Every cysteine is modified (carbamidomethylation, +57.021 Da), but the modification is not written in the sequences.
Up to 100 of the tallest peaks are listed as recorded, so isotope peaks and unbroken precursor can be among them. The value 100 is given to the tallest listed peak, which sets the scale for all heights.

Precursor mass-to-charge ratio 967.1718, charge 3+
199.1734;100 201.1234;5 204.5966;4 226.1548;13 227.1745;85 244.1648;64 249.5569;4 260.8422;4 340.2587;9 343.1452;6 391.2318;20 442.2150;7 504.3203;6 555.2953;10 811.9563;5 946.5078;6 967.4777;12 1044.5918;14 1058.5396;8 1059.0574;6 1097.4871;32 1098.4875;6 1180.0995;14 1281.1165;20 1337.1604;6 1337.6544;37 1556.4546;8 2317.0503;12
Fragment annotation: y2 +PK at 244.1648, y3 +F at 391.2318, y4 +L at 504.3203, y9 at 1044.5918, y14 2+ at 811.9563, y18 2+ at 1058.5396, y23 2+ at 1337.1604, b2 +LI at 227.1745, b3 +L at 340.2587, y2-H2O at 226.1548, LS internal at 201.1234, PMN internal at 343.1452, PMNVL internal at 555.2953
Matches:
1) LILSDNQSNEYPRPIDVPMNVLFPK - 0.90
Modified residues: none; Molecular formula: C131H207N33O39S; Calculated monoisotopic mass: 2898.4950 Da; Mass error: -0.5 ppm; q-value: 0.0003; Source protein: Phosphoribosylformylglycinamidine synthase (SMACR_03769, A0A8S8ZIR4); Neutral mass: 2898.494 Da; Residues the ladder does not order: S4-Q7, S8-Y11, P12-D16, V17-V21, P24-K25

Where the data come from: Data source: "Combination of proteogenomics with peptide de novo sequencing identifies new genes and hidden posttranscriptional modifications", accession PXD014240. Species sampled: Sordaria macrospora. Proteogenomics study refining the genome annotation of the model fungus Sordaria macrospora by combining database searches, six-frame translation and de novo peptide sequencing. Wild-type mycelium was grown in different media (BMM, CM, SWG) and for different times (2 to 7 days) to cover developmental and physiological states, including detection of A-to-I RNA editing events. Recorded for this sample: strain: R19027 (wild type); genotype: wild type; genome: PRJNA391581; material: mycelium; time: 7 days; medium: BMM liquid medium; method: trypsin digestion, pH 8. The digest was prepared with trypsin.